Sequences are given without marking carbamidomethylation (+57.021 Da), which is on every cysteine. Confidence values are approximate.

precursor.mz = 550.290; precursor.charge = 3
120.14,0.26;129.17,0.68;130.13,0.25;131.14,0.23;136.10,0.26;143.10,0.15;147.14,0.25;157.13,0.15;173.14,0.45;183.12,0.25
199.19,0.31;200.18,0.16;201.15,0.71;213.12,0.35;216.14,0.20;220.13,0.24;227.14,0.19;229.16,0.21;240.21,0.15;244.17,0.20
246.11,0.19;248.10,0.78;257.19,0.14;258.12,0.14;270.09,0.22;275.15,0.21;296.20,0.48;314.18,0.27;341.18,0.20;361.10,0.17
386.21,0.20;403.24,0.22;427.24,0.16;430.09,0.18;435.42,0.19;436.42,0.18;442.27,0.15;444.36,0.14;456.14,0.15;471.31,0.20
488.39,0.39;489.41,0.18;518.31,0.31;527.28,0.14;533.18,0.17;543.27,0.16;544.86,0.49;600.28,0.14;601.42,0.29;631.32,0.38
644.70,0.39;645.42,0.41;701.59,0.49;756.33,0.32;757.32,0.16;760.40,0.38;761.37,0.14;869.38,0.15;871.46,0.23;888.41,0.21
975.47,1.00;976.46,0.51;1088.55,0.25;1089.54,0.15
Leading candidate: SCLSLISQELDQKK
Reliability: almost certain, 99%
Theoretical neutral mass: 1647.8502 Da
Bond coverage: 12 of 13
Observed mass: 1647.848 Da
Stretches of unproven order: S1-C2
Explained peaks:
147.14 → y1
275.15 → y2
403.24 → y3
518.31 → y4
631.32 → y5
760.40 → y6
888.41 → y7
975.47 → y8
488.39 → y8(2+)
1088.55 → y9
544.86 → y9(2+)
601.42 → y10(2+)
644.70 → y11(2+)
701.59 → y12(2+)
248.10 → b2
361.10 → b3
129.17 → y1-H2O
257.19 → y2-H2O
386.21 → y3-NH3
543.27 → b5-H2O
220.13 → a2
871.46 → y7-NH3 or b8-H2O
976.46 → y8 iso1
1089.54 → y9 iso1

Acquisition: The biological source of the sample is Plasmodium berghei anka. The sample: strain: ANKA. Expect fragment mass errors of up to 0.5 m/z.